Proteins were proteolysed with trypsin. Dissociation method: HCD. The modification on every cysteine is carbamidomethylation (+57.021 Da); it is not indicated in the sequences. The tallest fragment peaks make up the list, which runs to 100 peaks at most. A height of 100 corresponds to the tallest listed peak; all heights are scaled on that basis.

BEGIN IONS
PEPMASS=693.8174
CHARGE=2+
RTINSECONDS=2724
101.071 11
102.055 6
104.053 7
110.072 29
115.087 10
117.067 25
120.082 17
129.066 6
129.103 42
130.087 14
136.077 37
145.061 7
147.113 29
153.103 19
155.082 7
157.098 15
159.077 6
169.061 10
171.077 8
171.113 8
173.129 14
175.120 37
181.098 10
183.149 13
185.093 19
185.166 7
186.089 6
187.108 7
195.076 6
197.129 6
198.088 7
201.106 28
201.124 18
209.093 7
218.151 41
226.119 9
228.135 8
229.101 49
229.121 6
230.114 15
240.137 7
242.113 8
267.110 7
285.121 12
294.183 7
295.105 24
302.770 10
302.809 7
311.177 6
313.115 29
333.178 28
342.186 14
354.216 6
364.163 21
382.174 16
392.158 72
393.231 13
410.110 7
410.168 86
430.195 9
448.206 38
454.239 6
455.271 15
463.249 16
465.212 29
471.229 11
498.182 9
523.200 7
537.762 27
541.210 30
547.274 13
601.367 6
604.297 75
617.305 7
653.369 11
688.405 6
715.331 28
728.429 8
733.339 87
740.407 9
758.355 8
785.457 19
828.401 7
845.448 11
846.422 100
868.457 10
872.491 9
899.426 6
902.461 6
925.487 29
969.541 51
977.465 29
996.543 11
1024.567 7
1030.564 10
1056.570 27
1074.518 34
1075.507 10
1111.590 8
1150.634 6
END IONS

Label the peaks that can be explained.
147.113 y1+, 218.151 y2+, 333.178 y3+, 448.206 y4+, 547.274 y5+, 604.297 y6+, 733.339 y7+, 846.422 y8+, 977.465 y9+, 1074.518 y10+, 537.762 y10++, 169.061 b2+, 313.115 b4+, 410.168 b5+, 541.210 b6+, 129.103 y1-H2O+, 130.087 y1-NH3+, 201.124 y2-NH3+, 430.195 y4-H2O+, 715.331 y7-H2O+, 295.105 b4-H2O+, 392.158 b5-H2O+, 523.200 b6-H2O+, 198.088 a3+, 285.121 a4+, 382.174 a5+, 117.067 internal GS-CO, 145.061 internal GS, 157.098 internal GV, 185.093 internal SP, 201.106 internal PM-CO, 229.101 internal PM, 242.113 internal GSP, 342.186 internal PMI, 471.229 internal PMIE, 101.071 imm(Q), 102.055 imm(E), 104.053 imm(M)

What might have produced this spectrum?
1. (pyro)-QGGSPMIEGVDDAK 99%

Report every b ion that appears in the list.
b2, b4, b5 and b6.

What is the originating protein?
Unconventional myosin-Va (Myo5a, Q99104, Mus musculus), residues 290 to 303 (not unique: other genes encoding it, 1).

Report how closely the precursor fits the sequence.
That is an error of +5.0 ppm, since the calculated m/z is 693.8139.

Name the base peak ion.
You are looking at y8+ at m/z 846.422, which corresponds to the last 8 residues (IEGVDDAK), charge 1+.